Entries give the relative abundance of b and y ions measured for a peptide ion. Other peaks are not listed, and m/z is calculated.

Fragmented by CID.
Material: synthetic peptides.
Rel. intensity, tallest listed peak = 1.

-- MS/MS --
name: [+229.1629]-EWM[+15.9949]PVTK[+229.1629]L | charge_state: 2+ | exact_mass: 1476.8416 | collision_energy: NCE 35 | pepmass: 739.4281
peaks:
m=1119.64;h=0.14 <y7> | m=786.53;h=0.71 <y5> |
m=692.33;h=0.43 <b3> | m=673.88;h=1.00 <b7^2> |
m=590.41;h=0.14 <y3> | m=545.29;h=0.29 <b2> |
m=359.21;h=0.29 <b1>

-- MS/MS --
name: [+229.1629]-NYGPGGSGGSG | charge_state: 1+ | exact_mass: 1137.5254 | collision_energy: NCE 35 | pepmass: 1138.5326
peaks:
m=1063.50;h=0.21 <b10> | m=976.47;h=0.29 <b9> |
m=919.45;h=0.30 <b8> | m=862.43;h=0.53 <b7> |
m=795.33;h=0.13 <y10> | m=775.39;h=0.53 <b6> |
m=718.37;h=0.33 <b5> | m=661.35;h=0.07 <b4> |
m=632.26;h=0.42 <y9> | m=575.24;h=0.53 <y8> |
m=564.30;h=1.00 <b3> | m=507.28;h=0.84 <b2> |
m=478.19;h=0.02 <y7> | m=421.17;h=0.02 <y6> |
m=364.15;h=0.02 <y5> | m=344.21;h=0.24 <b1>

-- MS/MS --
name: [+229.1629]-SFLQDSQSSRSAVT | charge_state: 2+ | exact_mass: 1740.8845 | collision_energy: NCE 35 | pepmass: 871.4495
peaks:
m=1523.77;h=0.02 <b12> | m=1425.70;h=0.05 <y13> |
m=1365.70;h=0.01 <b10> | m=1278.63;h=0.05 <y12> |
m=1209.59;h=0.02 <b9> | m=1165.54;h=0.07 <y11> |
m=1122.56;h=0.04 <b8> | m=1037.49;h=0.10 <y10> |
m=1035.53;h=0.07 <b7> | m=922.46;h=0.70 <y9> |
m=907.47;h=0.04 <b6> | m=835.43;h=0.04 <y8> |
m=820.44;h=0.89 <b5> | m=811.92;h=1.00 <b13^2> |
m=762.39;h=0.32 <b12^2> | m=726.87;h=0.11 <b11^2> |
m=713.35;h=0.05 <y13^2> | m=707.37;h=0.08 <y7> |
m=705.41;h=0.20 <b4> | m=683.35;h=0.18 <b10^2> |
m=620.34;h=0.05 <y6> | m=583.28;h=0.02 <y11^2> |
m=577.35;h=0.11 <b3> | m=533.30;h=0.02 <y5> |
m=464.27;h=0.11 <b2> | m=317.20;h=0.06 <b1>

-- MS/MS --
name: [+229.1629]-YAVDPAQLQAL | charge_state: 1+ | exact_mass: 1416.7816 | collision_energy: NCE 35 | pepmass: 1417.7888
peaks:
m=1286.69;h=0.41 <b10> | m=1215.66;h=0.37 <b9> |
m=1087.60;h=0.31 <b8> | m=1025.56;h=0.01 <y10> |
m=974.51;h=0.27 <b7> | m=855.46;h=0.02 <y8> |
m=846.46;h=0.09 <b6> | m=775.42;h=0.01 <b5> |
m=740.43;h=0.09 <y7> | m=678.37;h=1.00 <b4> |
m=563.34;h=0.09 <b3> | m=464.27;h=0.06 <b2>

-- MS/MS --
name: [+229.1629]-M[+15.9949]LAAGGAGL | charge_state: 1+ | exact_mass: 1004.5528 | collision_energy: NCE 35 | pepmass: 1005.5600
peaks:
m=874.47;h=0.46 <b8> | m=817.44;h=1.00 <b7> |
m=746.41;h=0.33 <b6> | m=689.39;h=0.24 <b5> |
m=632.36;h=0.45 <b4> | m=629.36;h=0.05 <y8> |
m=561.33;h=0.37 <b3> | m=490.29;h=0.16 <b2> |
m=445.24;h=0.01 <y6> | m=377.21;h=0.12 <b1>

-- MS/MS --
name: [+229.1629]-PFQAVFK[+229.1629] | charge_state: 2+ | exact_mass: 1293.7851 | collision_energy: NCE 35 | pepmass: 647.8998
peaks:
m=968.58;h=0.27 <y6> | m=919.52;h=0.40 <b6> |
m=821.51;h=0.37 <y5> | m=772.46;h=0.77 <b5> |
m=693.45;h=0.78 <y4> | m=673.39;h=0.63 <b4> |
m=622.41;h=0.68 <y3> | m=602.35;h=0.87 <b3> |
m=523.34;h=1.00 <y2> | m=474.29;h=0.37 <b2> |
m=376.28;h=0.42 <y1>

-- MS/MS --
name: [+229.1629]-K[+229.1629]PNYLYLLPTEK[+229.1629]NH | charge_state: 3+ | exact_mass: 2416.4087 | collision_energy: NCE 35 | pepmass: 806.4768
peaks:
m=1463.90;h=0.06 <b8> | m=1350.82;h=0.03 <b7> |
m=1343.75;h=0.02 <y9> | m=1237.73;h=0.02 <b6> |
m=1180.69;h=0.03 <y8> | m=1131.68;h=0.08 <b13^2> |
m=1074.67;h=0.05 <b5> | m=1067.60;h=0.07 <y7> |
m=954.52;h=0.58 <y6> | m=896.03;h=0.02 <b11^2> |
m=857.47;h=0.02 <y5> | m=780.98;h=0.02 <b9^2> |
m=756.42;h=0.05 <y4> | m=732.45;h=0.70 <b8^2> |
m=728.92;h=0.02 <y10^2> | m=684.48;h=0.01 <b2> |
m=675.91;h=1.00 <b7^2> | m=672.38;h=0.02 <y9^2> |
m=627.38;h=0.03 <y3> | m=619.37;h=0.43 <b6^2> |
m=590.85;h=0.01 <y8^2> | m=587.43;h=0.04 <b1> |
m=537.84;h=0.14 <b5^2> | m=534.31;h=0.03 <y7^2> |
m=481.30;h=0.03 <b4^2> | m=477.76;h=0.10 <y6^2>

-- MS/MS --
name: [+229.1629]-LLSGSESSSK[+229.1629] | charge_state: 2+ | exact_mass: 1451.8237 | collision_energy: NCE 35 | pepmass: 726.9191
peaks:
m=1110.58;h=0.73 <y9> | m=1077.56;h=0.10 <b9> |
m=997.50;h=1.00 <y8> | m=990.53;h=0.08 <b8> |
m=910.47;h=0.55 <y7> | m=903.50;h=0.12 <b7> |
m=853.45;h=0.20 <y6> | m=816.47;h=0.34 <b6> |
m=766.41;h=0.13 <y5> | m=687.42;h=0.15 <b5> |
m=637.37;h=0.52 <y4> | m=600.39;h=0.18 <b4> |
m=550.34;h=0.19 <y3> | m=543.37;h=0.39 <b3> |
m=499.25;h=0.01 <y8^2> | m=463.31;h=0.15 <y2> |
m=456.34;h=0.46 <b2> | m=455.74;h=0.03 <y7^2> |
m=376.28;h=0.17 <y1> | m=343.25;h=0.66 <b1>

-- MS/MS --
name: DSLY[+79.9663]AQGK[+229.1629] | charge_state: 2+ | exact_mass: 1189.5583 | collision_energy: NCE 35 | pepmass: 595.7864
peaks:
m=875.42;h=0.25 <y5> | m=815.30;h=0.34 <b7> |
m=758.28;h=0.38 <b6> | m=632.39;h=0.58 <y4> |
m=630.22;h=0.25 <b5> | m=561.36;h=0.54 <y3> |
m=559.18;h=0.49 <b4> | m=538.27;h=0.14 <y7^2> |
m=494.76;h=0.29 <y6^2> | m=438.21;h=0.05 <y5^2> |
m=433.30;h=1.00 <y2> | m=376.28;h=0.81 <y1> |
m=316.70;h=0.01 <y4^2> | m=316.15;h=0.03 <b3>

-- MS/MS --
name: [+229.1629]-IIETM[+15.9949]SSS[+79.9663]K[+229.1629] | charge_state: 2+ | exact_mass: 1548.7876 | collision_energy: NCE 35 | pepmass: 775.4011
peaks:
m=1174.53;h=0.02 <b8> | m=1007.53;h=0.01 <b7> |
m=965.42;h=0.02 <y6> | m=864.37;h=0.01 <y5> |
m=833.46;h=0.02 <b5> | m=717.34;h=1.00 <y4> |
m=686.43;h=0.53 <b4> | m=630.31;h=0.02 <y3> |
m=604.28;h=0.01 <y8^2> | m=585.38;h=0.04 <b3> |
m=543.27;h=0.04 <y2> | m=456.34;h=0.02 <b2> |
m=376.28;h=0.13 <y1> | m=359.17;h=0.10 <y4^2> |
m=343.25;h=0.04 <b1>

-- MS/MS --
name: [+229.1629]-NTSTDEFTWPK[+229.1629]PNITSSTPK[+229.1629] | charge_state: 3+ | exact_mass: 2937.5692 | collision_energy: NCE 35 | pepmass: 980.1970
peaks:
m=1765.92;h=0.02 <b11> | m=1627.98;h=0.08 <y11> |
m=1530.93;h=0.02 <y10> | m=1408.66;h=0.01 <b10> |
m=1311.61;h=0.14 <b9> | m=1298.19;h=0.02 <y19^2> |
m=1282.16;h=0.02 <b19^2> | m=1247.67;h=0.04 <y18^2> |
m=1233.63;h=0.10 <b18^2> | m=1204.15;h=0.04 <y17^2> |
m=1183.11;h=0.03 <b17^2> | m=1173.67;h=0.52 <y9> |
m=1153.63;h=0.04 <y16^2> | m=1139.59;h=0.04 <b16^2> |
m=1125.53;h=0.17 <b8> | m=1096.08;h=0.42 <b15^2> |
m=1076.61;h=0.03 <y8> | m=1045.55;h=0.10 <b14^2> |
m=1031.59;h=0.17 <y14^2> | m=1024.48;h=0.10 <b7> |
m=989.01;h=0.06 <b13^2> | m=962.57;h=0.22 <y7> |
m=958.06;h=0.14 <y13^2> | m=931.99;h=0.05 <b12^2> |
m=907.53;h=0.29 <y12^2> | m=883.46;h=0.73 <b11^2> |
m=877.41;h=0.18 <b6> | m=849.49;h=0.16 <y6> |
m=814.49;h=1.00 <y11^2> | m=765.97;h=0.04 <y10^2> |
m=748.37;h=0.50 <b5> | m=661.41;h=0.05 <y4> |
m=633.34;h=0.03 <b4> | m=587.34;h=0.01 <y9^2> |
m=574.38;h=0.07 <y3> | m=532.29;h=0.03 <b3> |
m=473.33;h=0.34 <y2> | m=445.26;h=0.03 <b2> |
m=376.28;h=0.06 <y1> | m=344.21;h=0.03 <b1>

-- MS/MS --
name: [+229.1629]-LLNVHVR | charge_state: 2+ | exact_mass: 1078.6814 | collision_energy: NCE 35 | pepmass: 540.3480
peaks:
m=905.58;h=0.48 <b6> | m=806.51;h=0.64 <b5> |
m=737.44;h=0.62 <y6> | m=669.45;h=0.93 <b4> |
m=624.36;h=0.24 <y5> | m=570.38;h=0.33 <b3> |
m=510.31;h=0.57 <y4> | m=456.34;h=0.17 <b2> |
m=453.29;h=0.37 <b6^2> | m=411.25;h=0.12 <y3> |
m=403.76;h=1.00 <b5^2> | m=369.22;h=0.02 <y6^2> |
m=343.25;h=0.31 <b1> | m=274.19;h=0.05 <y2> |
m=255.66;h=0.01 <y4^2> | m=175.12;h=0.30 <y1>

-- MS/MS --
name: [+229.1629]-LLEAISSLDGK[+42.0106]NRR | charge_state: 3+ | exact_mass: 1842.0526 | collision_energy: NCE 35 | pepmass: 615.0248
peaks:
m=1171.68;h=0.26 <b9> | m=1056.65;h=0.01 <b8> |
m=943.57;h=0.04 <b7> | m=856.53;h=0.06 <b6> |
m=834.98;h=0.14 <b13^2> | m=787.42;h=0.01 <y6> |
m=769.50;h=0.08 <b5> | m=750.91;h=0.13 <y13^2> |
m=694.37;h=0.06 <y12^2> | m=672.39;h=0.07 <y5> |
m=656.42;h=0.30 <b4> | m=629.85;h=0.16 <y11^2> |
m=594.33;h=0.08 <y10^2> | m=585.38;h=0.11 <b3> |
m=537.79;h=0.03 <y9^2> | m=456.34;h=0.07 <b2> |
m=450.75;h=0.02 <y7^2> | m=394.21;h=0.01 <y6^2> |
m=343.25;h=0.08 <b1> | m=336.70;h=1.00 <y5^2>